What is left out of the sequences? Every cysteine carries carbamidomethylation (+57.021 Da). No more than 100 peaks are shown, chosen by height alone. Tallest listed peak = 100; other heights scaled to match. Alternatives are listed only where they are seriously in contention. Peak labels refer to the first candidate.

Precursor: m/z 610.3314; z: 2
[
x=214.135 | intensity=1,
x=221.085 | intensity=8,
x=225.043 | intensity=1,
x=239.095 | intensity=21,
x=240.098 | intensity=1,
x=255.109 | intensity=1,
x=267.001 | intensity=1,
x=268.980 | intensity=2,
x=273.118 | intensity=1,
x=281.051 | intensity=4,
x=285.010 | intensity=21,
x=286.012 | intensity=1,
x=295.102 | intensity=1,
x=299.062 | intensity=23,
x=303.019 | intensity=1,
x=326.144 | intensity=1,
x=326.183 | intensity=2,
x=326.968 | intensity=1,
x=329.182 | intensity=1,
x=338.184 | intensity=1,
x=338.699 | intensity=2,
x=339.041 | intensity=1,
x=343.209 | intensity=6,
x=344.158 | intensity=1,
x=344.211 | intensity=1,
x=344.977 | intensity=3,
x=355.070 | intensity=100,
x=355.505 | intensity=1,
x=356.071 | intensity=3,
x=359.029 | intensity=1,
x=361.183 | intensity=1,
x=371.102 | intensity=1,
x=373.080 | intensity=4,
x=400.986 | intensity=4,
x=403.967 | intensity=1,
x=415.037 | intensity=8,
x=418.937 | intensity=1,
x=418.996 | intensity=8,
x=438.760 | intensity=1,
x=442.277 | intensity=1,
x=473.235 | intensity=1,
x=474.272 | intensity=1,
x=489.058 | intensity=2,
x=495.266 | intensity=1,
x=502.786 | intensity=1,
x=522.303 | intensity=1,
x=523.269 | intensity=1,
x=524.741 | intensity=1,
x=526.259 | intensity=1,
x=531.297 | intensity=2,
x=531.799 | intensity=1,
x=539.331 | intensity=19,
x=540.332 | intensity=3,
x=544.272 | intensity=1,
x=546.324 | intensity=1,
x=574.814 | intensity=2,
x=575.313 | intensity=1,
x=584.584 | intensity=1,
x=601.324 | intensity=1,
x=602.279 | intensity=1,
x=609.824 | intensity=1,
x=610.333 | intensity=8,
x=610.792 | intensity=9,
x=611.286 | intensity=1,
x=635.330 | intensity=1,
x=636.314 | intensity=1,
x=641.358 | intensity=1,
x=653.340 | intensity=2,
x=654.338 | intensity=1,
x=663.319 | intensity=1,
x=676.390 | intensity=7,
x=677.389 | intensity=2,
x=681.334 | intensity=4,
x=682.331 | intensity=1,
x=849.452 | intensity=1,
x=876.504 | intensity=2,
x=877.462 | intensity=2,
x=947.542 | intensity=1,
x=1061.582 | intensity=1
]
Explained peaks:
  343.21 y3
  442.28 y4
  539.33 y5
  676.39 y6
  338.70 y6^2+
  876.50 y7
  438.76 y7^2+
  947.54 y8
  474.27 y8^2+
  502.79 y9^2+
  1061.58 y10
  531.30 y10^2+
  574.81 y11^2+
  273.12 b4
  344.16 b5
  544.27 b6
  681.33 b7
  877.46 b9
  326.18 y3-17
  522.30 y5-17
  255.11 b4-18
  326.14 b5-18
  526.26 b6-18
  663.32 b7-18
  653.34 a7
  601.32 prec-18^2+
  610.33 prec^2+
  344.21 y3 M+1
  531.80 y10^2+ M+1
  540.33 y5 M+1
  575.31 y11^2+ M+1
  654.34 a7 M+1
  677.39 y6 M+1
Proposed sequence: ASGGAK[Lactyl]HPVPAR - 75%
Measured neutral mass: 1218.648 Da

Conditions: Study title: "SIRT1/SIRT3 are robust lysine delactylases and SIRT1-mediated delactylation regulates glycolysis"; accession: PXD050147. In terms of species, the sample is from Homo sapiens. Sample details: strain: HepG2; material: cells; health: hepatoblastoma; genotype: SIRT1 knockout; extract: lysine lactylation peptide enrichment (pan anti-Kla). The digesting enzyme was trypsin. Fragmentation by HCD; spectra measured on Q Exactive HF.